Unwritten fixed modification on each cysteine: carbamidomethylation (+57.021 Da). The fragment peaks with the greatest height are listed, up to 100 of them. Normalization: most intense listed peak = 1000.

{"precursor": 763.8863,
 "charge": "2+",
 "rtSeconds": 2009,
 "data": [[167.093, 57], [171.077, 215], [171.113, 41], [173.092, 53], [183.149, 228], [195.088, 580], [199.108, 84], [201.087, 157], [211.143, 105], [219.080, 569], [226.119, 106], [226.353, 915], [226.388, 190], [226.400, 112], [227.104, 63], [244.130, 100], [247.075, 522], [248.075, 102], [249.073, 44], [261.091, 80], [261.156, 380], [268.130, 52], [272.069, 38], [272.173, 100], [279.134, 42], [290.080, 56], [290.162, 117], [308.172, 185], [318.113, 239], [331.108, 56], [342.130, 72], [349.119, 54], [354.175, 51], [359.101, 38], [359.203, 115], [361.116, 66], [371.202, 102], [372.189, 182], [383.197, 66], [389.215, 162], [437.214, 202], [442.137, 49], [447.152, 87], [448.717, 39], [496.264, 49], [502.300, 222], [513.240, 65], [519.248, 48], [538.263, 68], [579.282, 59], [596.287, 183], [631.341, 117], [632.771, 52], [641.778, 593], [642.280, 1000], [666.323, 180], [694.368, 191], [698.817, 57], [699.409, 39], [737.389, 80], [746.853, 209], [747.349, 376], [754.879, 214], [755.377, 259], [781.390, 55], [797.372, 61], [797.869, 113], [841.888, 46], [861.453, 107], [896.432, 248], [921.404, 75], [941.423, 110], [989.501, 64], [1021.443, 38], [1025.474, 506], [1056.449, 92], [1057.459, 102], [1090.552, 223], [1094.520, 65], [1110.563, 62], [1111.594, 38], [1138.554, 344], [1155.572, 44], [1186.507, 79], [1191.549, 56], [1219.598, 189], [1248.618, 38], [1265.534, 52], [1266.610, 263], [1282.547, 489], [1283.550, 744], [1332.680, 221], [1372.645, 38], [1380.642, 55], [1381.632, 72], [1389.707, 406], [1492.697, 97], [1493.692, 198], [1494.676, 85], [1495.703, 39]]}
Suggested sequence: HGLETQVMELQNK
How sure: 99%
Also possible: n/a
Mods: none
Intensity explained: 37%
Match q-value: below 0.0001
Species: Homo sapiens
Precursor neutral mass: 1525.758 Da
Ions assigned:
167.09: a2+
195.09: b2+
244.13: y2-NH3+
261.16: y2+
290.16: b3-H2O+
308.17: b3+
371.20: y3-H2O+
372.19: y3-NH3+
383.20: b7++
389.22: y3+
437.21: b4+
448.72: b8++
502.30: y4+
513.24: b9++
538.26: b5+
631.34: y5+
666.32: b6+
754.88: parent-H2O++
755.38: parent-NH3++
861.45: y7+
896.43: b8+
989.50: y8+
1025.47: b9+
1090.55: y9+
1110.56: a10+
1138.55: b10+
1219.60: y10+
1248.62: b11-H2O+
1266.61: b11+
1332.68: y11+
1380.64: b12+
1389.71: y12+
Likely interfering peptide: DMAECSTPLPEDCSPTHSPR (3+, m/z 762.99): b2+ 247.08, y2+ 272.17, b3+ 318.11, y3+ 359.20, b4+ 447.15, y4+ 496.26, y6+ 694.37, y8+ 941.42, y9+ 1056.45, y11+ 1282.55

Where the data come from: Species of origin: Homo sapiens. Recorded for this sample: strain: MCF7; material: cells; extract: pan-14-3-3 immunoprecipitation. Cleavage enzyme: trypsin. Fragment spectra were generated by HCD and measured on Orbitrap Exploris 480.